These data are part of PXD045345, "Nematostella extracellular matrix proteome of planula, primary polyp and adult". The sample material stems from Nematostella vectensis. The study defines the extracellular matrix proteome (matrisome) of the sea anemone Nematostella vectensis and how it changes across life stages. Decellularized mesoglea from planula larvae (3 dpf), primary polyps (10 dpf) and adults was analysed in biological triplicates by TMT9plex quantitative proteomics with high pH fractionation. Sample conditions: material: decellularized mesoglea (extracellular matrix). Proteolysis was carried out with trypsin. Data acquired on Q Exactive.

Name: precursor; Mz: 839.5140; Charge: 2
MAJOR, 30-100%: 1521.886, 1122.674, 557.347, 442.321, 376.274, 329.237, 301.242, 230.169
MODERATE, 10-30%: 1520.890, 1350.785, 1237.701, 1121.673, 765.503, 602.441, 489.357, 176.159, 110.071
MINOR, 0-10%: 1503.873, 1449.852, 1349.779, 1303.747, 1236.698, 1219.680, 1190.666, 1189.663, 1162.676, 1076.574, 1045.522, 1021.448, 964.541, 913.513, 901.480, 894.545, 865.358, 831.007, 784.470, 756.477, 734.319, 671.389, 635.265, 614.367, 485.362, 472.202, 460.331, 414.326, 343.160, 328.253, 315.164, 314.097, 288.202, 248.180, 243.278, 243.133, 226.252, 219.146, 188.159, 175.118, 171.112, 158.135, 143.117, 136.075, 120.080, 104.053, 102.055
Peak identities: 102.055 (E immonium), 136.075 (Y immonium), 143.117 (internal-GI-CO), 171.112 (internal-GI), 230.169 (tag ion), 243.133 (internal-IE), 301.242 (a1), 329.237 (b1), 343.160 (internal-IN(deam)GG), 376.274 (y1), 414.326 (a2), 442.321 (b2), 489.357 (y2), 557.347 (b3), 602.441 (y3), 614.367 (b4), 671.389 (b5), 756.477 (a6), 765.503 (y4), 784.470 (b6), 894.545 (y5), 913.513 (b7), 1076.574 (b8), 1121.673 (y8), 1189.663 (b9), 1219.680 (y9-NH3), 1236.698 (y9), 1349.779 (y10)
Top candidate: (tmt)-VIN(deam)GGIEYLLK(tmt) (confidence 99%)
Modifications: a TMT 6/10/11-plex tag on the N-terminus, deamidation on N3 and a TMT 6/10/11-plex tag on K11 | Molecular formula: C73[13C]8H134N14[15N]2O21 | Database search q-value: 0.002 | From protein: Chromo domain-containing protein (NEMVEDRAFT_v1g158808, A7RHT1) | Location: 38-48 | Species: Nematostella vectensis | Observed mass: 1677.013 Da